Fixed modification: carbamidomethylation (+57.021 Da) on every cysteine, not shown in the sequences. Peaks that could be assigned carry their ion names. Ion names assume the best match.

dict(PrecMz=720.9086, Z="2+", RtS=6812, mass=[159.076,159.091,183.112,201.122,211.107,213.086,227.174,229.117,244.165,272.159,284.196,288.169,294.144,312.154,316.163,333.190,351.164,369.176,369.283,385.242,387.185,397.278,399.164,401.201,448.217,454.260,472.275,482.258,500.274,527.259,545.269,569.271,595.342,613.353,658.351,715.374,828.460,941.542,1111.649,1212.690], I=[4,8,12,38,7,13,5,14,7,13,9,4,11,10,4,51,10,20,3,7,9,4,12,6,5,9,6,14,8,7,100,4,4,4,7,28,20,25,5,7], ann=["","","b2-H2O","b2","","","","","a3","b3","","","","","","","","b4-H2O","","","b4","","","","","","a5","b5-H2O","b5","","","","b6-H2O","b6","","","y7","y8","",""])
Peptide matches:
- LSADLLALPPFQR, probability 60%
- SALEVLAANGIQVR, probability 20%
- anything else, probability 20%
Neutral mass: 1439.803 Da

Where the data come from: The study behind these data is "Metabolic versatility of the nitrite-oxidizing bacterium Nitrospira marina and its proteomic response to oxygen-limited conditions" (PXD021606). The sample under study is from Nitrospira marina Nb-295. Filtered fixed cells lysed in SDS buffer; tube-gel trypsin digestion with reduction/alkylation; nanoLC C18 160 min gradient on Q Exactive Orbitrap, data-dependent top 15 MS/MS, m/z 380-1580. Recorded for this sample: strain: Nb-295; material: cells. Proteins were digested with trypsin. The peptides were measured on Q Exactive.